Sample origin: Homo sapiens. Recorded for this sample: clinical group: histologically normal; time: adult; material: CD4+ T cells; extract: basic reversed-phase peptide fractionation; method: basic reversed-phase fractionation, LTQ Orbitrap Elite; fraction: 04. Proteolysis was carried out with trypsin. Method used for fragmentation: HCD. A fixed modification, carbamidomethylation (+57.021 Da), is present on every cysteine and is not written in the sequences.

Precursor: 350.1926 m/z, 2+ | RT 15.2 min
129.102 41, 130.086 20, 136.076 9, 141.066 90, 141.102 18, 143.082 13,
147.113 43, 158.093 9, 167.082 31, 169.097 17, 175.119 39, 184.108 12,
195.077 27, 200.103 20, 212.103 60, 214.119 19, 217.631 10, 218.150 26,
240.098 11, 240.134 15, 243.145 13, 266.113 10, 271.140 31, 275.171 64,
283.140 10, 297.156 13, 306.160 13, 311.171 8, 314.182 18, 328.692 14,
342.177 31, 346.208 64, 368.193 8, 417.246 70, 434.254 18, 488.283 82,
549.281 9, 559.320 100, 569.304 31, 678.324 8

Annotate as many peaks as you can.
129.102 → y1-H2O
130.086 → y1-NH3
141.066 → b1
143.082 → int. AA
147.113 → y1
184.108 → a2
200.103 → int. AAG
212.103 → b2
214.119 → int. AAA
218.150 → y2
271.140 → int. AAAG
275.171 → y3
283.140 → b3
346.208 → y4
417.246 → y5
488.283 → y6
559.320 → y7

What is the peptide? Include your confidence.
[Carbamyl]-PAAAAGAK - almost certain, 99%

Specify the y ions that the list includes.
y1, y2, y3, y4, y5, y6 and y7.

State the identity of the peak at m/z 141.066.
m/z 141.066 represents b1, namely the first residue (P), charge 1+.

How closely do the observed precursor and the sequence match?
With a calculated m/z of 350.1928, the error comes to -0.7 ppm.